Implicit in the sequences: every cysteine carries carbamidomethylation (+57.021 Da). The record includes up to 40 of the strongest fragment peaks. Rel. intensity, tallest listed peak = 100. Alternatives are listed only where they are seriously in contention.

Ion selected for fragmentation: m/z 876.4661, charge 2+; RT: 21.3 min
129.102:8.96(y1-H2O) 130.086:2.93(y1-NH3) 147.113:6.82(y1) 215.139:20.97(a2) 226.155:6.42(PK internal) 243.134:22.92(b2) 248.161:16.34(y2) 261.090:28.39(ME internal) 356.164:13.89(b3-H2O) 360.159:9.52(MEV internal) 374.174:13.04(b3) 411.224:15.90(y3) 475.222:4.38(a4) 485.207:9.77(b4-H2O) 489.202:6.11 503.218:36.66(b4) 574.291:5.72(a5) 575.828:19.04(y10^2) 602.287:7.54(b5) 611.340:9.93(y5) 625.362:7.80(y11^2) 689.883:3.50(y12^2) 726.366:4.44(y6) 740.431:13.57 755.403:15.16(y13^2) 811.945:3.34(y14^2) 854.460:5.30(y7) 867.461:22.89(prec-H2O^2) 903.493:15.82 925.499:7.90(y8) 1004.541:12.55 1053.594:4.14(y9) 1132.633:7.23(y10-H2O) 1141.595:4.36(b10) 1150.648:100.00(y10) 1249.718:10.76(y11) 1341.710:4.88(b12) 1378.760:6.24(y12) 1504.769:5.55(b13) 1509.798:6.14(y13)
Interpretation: EIMEVPKAKDTVYTK
Estimated confidence: 99%
PTMs: none
Monoisotopic mass: 1750.9175 Da
Precursor error: +0.1 ppm
Intensity explained: 91%
Cleavages seen: 13 of 14
Source protein: Beta-casein (CSN2, P05814)
Residues: 97-111
Species: Homo sapiens

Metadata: This one is from Homo sapiens. Sample details: material: breast milk. The experiment used HCD for fragmentation.